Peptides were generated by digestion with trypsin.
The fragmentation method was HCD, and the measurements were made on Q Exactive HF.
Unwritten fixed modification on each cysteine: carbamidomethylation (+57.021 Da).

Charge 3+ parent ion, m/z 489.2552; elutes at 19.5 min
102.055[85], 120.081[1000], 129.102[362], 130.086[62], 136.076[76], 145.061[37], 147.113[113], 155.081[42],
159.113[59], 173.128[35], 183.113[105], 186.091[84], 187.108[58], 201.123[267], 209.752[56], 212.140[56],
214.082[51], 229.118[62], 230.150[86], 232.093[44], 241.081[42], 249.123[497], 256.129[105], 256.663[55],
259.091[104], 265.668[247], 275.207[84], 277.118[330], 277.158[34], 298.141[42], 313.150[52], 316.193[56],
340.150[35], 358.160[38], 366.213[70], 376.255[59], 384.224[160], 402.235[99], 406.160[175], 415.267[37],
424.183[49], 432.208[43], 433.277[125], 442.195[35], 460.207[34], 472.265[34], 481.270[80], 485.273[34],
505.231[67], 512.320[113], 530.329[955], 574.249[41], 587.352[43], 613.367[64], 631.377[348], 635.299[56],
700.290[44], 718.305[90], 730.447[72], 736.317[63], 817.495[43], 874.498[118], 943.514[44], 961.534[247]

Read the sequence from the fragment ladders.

The precursor ion (m/z 489.2552, charge 3+) has a neutral mass of 1464.744 Da.

From a start of water plus a proton (19.018), the y ions read from the C-terminal end:
y1 147.113: +128.095 = K
y2 275.207: +128.094 = K
y3 376.255: +101.048 = T
y4 433.277: +57.022 = G
y5 530.329: +97.052 = P
y6 631.377: +101.048 = T
y7 730.447: +99.070 = V
y9 874.498: +144.051 = a gap (could be G + S, in either order)
y10 961.534: +87.036 = S
Gap from the last y ion to MH+: 504.22 = residues left unassigned

b ions, from the N-terminus, starting at a proton (1.007):
b2 277.118: +276.111 = a gap (could be E + F, in either order)
b3 406.160: +129.042 = E
b4 505.231: +99.071 = V
b(n) 736.317: +231.086 = a gap (could be A + C(+57.02), in either order)

These steps get as far as <276.111>EVS<144.051>VTPGTKK, leaving the gaps open.

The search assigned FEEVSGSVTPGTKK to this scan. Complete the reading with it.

276.111: FE, 276.111 by calculation
144.051: GS, 144.053 by calculation
Whole peptide: calculated 1464.746 Da, measured 1464.744.

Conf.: secure, 99%
What each peak is:
- Imm-E, 102.06
- Imm-F, 120.08
- y1-H2O, 129.10
- y1-NH3, 130.09
- internal SG, 145.06
- y1, 147.11
- internal PG, 155.08
- internal VS-CO, 159.11
- internal VT-CO, 173.13
- internal VT-H2O, 183.11
- internal VS, 187.11
- internal VT, 201.12
- internal TK-H2O, 212.14
- internal SGS-H2O, 214.08
- internal EV, 229.12
- internal TK, 230.15
- internal SGS, 232.09
- internal EE-H2O, 241.08
- a2, 249.12
- internal TPG, 256.13
- y5-H2O^2+, 256.66
- internal EE, 259.09
- y5^2+, 265.67
- y2, 275.21
- b2, 277.12
- y6^2+, 316.19
- internal EEV-H2O, 340.15
- internal EEV, 358.16
- y3, 376.26
- internal PGTK, 384.22
- b3, 406.16
- y4-H2O, 415.27
- y4, 433.28
- y10-H2O^2+, 472.27
- y10^2+, 481.27
- b4, 505.23
- y5-H2O, 512.32
- y5, 530.33
- b5-H2O, 574.25
- y6-H2O, 613.37
- y6, 631.38
- b7-H2O, 718.31
- y7, 730.45
- b7, 736.32
- y9, 874.50
- y10-H2O, 943.51
- y10, 961.53